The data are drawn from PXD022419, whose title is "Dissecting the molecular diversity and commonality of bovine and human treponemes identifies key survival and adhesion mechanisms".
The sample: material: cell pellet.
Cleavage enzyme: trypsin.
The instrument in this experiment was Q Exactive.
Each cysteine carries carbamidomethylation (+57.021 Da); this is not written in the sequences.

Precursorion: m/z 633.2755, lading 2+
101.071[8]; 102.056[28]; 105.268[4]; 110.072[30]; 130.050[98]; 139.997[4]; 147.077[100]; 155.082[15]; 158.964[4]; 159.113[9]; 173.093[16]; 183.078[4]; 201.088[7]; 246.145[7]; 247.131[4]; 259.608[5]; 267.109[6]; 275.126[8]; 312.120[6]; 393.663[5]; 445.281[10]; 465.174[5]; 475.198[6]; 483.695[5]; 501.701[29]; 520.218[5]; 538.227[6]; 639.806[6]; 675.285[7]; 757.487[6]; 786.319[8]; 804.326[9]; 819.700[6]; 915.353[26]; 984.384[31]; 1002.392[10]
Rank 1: EAEAHHEESVQ
Certainty: 0.99
Runners-up: n/a
Theoretical neutral mass: 1264.5320 Da; Error: +3.5 ppm; Intensity explained: 79%; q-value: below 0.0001
Assignments: 147.077: y_1, 246.145: y_2, 201.088: b_2, 538.227: b_5, 675.285: b_6, 804.326: b_7, 130.050: y_1-NH3, 183.078: b_2-H2O, 312.120: b_3-H2O, 520.218: b_5-H2O, 786.319: b_7-H2O, 393.663: b_7-H2O++, 915.353: b_8-H2O, 1002.392: b_9-H2O, 501.701: b_9-H2O++, 102.056: a_1, 173.093: a_2, 247.131: internal-HH-CO, 267.109: internal-HE, 275.126: internal-HH, 101.071: immonium Q, 110.072: immonium H